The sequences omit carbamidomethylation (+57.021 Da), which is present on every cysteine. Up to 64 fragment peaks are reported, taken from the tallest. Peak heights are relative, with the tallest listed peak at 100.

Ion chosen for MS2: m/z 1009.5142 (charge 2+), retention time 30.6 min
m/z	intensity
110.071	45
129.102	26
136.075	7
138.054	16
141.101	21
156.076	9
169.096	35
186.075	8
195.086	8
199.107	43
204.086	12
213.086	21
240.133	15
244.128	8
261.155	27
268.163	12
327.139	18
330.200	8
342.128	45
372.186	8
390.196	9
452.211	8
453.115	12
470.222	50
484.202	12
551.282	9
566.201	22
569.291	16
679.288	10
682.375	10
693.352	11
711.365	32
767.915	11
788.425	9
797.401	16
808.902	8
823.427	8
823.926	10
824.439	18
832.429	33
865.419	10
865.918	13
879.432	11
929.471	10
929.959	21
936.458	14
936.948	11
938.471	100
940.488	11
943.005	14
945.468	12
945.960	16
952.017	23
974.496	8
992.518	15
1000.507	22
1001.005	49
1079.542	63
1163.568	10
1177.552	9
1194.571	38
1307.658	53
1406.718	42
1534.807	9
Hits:
  AAPDEKVLDSGFREIENK (0.99)
Mods: none | Elemental formula: C87H140N24O31 | Calculated monoisotopic mass: 2017.0116 Da | Intensity explained: 70% | Bond coverage: 13 of 17 | Organism: Homo sapiens | Residues the ladder does not order: G11-F12, R13-I15
Marked peaks: y16^2 938.471, y9 1079.542, y11 1307.658, internal PDEK 470.222, precursor-17^2 1001.005, internal PDE 342.128, y12 1406.718, y10 1194.571, internal AP 169.096, y14^2 832.429, b7 711.365, y2 261.155, y1-18 129.102, precursor-18^2 1000.507, y16-17^2 929.959, internal PD 213.086, internal AP-28 141.101, b8 824.439, internal PDEKV 569.291, b3 240.133, y8 992.518, b17^2 936.458, b5 484.202, y13^2 767.915, b16^2 879.432, b7-18 693.352, internal PDEKVL 682.375, y14-17^2 823.926, y16-18^2 929.471, y10-17 1177.552, y13 1534.807, y3 390.196, y6 788.425, y3-18 372.186, y2-17 244.128, y8-18 974.496, y14-18^2 823.427

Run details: In terms of species, the sample is from Homo sapiens. Experimental condition: material: urine; clinical group: healthy; extract: endogenous peptide fraction (ultrafiltrate); fraction: fraction 7-9; method: LC-MS/MS, Q Exactive. Fragmentation method: HCD.